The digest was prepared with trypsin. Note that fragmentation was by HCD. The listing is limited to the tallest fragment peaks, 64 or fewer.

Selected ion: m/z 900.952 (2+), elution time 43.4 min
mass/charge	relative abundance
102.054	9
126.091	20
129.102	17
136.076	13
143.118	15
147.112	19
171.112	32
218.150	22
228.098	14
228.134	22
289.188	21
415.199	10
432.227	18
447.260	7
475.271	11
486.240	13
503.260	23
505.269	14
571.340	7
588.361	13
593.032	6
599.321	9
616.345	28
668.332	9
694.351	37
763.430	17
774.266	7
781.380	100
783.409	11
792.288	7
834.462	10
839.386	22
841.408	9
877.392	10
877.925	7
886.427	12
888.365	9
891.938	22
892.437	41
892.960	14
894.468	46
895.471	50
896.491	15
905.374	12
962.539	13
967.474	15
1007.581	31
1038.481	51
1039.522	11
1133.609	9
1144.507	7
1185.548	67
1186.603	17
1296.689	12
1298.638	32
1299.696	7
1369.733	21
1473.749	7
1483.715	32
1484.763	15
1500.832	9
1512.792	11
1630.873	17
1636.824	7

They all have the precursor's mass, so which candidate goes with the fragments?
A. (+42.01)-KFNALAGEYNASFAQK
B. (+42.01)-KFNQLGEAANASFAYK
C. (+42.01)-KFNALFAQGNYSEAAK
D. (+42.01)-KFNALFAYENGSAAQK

(+42.01)-KFNALFAQGNYSEAAK, candidate C. Matched b and y ions: 8 for A, 5 for B, 15 for C and 10 for D.

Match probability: 0.99
Fragment annotation: 102.05 is immonium E, 129.10 is y1-H2O, 136.08 is immonium Y, 143.12 is a1, 147.11 is y1, 171.11 is b1, 218.15 is y2, 289.19 is y3, 415.20 is b3-NH3, 432.23 is b3, 486.24 is b4-NH3, 503.26 is b4, 505.27 is y5, 599.32 is b5-NH3, 616.35 is b5, 668.33 is y6, 834.46 is b7, 839.39 is y8, 891.94 is parent-H2O²⁺, 892.44 is parent-NH3²⁺, 1038.48 is y10, 1185.55 is y11, 1298.64 is y12, 1483.72 is y14